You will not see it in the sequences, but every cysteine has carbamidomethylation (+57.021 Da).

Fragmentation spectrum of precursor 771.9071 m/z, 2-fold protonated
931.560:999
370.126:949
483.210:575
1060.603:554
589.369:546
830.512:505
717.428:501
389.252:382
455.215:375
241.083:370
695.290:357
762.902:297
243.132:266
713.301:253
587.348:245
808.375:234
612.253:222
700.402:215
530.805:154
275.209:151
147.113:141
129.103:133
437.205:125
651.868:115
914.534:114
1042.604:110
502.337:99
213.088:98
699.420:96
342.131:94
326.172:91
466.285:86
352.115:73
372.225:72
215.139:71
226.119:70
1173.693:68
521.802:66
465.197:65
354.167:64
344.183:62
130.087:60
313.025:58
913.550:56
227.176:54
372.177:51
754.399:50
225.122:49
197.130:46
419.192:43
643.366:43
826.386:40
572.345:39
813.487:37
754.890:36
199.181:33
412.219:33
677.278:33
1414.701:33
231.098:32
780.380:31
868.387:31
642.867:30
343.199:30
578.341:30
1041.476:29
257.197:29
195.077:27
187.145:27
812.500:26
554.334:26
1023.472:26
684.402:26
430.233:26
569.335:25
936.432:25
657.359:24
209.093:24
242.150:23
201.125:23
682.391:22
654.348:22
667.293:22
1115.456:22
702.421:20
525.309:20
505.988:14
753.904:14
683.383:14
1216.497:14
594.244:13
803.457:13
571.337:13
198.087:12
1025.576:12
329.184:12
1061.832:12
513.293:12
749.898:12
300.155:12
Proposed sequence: [Gln->pyro-Glu]-QEELETLQSINKK
ID confidence: very high
PTMs: cyclisation to pyroglutamate on the N-terminus
Calculated mass: 1541.7937 Da
Explained intensity: 90%
Organism: Homo sapiens
Neutral mass: 1541.800 Da
What each peak is: y1-H2O+ at 129.10, y1-NH3+ at 130.09, y1+ at 147.11, int TL-CO at 187.15, int TL-H2O at 197.13, int SI at 201.13, a2+ at 213.09, int TL at 215.14, int EL-H2O at 225.12, int ET at 231.10, b2+ at 241.08, int LQ at 242.15, int EL at 243.13, y2-H2O+ at 257.20, y2+ at 275.21, int LET-H2O at 326.17, int LQS at 329.18, a3+ at 342.13, int TLQ at 343.20, int LET at 344.18, b3-H2O+ at 352.12, int EEL-H2O at 354.17, b3+ at 370.13, int EEL at 372.18, y3-NH3+ at 372.23, y3+ at 389.25, int TLQS at 430.23, a4+ at 455.22, b4-H2O+ at 465.20, y8++ at 466.29, b4+ at 483.21, y4+ at 502.34, y9-H2O++ at 521.80, y9++ at 530.81, y5-NH3+ at 572.35, y10-H2O++ at 578.34, y10++ at 587.35, y5+ at 589.37, b5-H2O+ at 594.24, b5+ at 612.25, y11-H2O++ at 642.87, y11-H2O++ 13C at 643.37, y11++ at 651.87, b6-H2O+ at 695.29, y6-H2O+ at 699.42, y6-NH3+ at 700.40, b6+ at 713.30, y6+ at 717.43, parent-H2O++ at 762.90, b7-H2O+ at 808.38, y7-H2O+ at 812.50, y7-NH3+ at 813.49, b7+ at 826.39, y7+ at 830.51, y8-H2O+ at 913.55, y8-NH3+ at 914.53, y8+ at 931.56, b8-H2O+ at 936.43, b9-H2O+ at 1023.47, b9+ at 1041.48, y9+ at 1060.60, y10+ at 1173.69

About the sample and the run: Material from Homo sapiens was analysed. Proteolysis was carried out with trypsin. Which fragmentation method? HCD.